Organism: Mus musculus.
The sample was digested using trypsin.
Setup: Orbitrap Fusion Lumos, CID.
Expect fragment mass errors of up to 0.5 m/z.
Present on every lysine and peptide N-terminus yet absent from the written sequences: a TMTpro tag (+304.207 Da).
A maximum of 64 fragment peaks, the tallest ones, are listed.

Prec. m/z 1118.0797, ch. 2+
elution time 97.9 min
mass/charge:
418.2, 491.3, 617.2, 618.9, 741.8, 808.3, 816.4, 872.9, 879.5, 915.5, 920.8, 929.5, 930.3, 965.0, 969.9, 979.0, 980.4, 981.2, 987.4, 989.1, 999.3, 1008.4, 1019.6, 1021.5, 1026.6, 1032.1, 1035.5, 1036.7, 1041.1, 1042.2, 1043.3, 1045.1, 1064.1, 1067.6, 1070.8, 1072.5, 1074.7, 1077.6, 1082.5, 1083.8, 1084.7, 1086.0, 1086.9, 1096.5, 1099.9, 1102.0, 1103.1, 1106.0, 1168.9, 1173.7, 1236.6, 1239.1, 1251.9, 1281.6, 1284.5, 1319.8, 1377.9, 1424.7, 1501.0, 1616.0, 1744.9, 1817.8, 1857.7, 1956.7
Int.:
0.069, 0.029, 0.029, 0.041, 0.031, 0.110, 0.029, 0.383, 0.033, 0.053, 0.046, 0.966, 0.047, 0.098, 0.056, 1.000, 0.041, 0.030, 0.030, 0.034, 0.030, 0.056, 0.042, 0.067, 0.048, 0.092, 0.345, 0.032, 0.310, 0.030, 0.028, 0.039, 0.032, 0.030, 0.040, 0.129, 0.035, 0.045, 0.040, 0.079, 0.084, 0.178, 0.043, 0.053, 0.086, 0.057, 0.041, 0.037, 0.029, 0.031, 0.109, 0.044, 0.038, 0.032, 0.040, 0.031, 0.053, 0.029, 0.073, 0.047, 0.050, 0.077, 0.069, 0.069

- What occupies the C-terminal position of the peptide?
  Methionine, M.

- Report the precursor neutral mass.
  Taking the proton mass 1.00728 off the m/z and then multiplying by 2 gives 2234.145 Da.

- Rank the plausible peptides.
    IPIHNEDITYDELVLM[+15.9949] 0.99

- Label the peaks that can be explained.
  m/z 418.2: b1
m/z 491.3: y4
m/z 808.3: b11++
m/z 872.9: b12++
m/z 879.5: b5
m/z 929.5: b13++
m/z 979.0: b14++
m/z 980.4: a6
m/z 999.3: y8
m/z 1008.4: b6
m/z 1035.5: b15++
m/z 1236.6: b8
m/z 1319.8: b9-H2O
m/z 1744.9: b12
m/z 1817.8: y15
m/z 1857.7: b13

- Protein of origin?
  TFG protein (Tfg, Q9Z1A1), residues 24 to 39.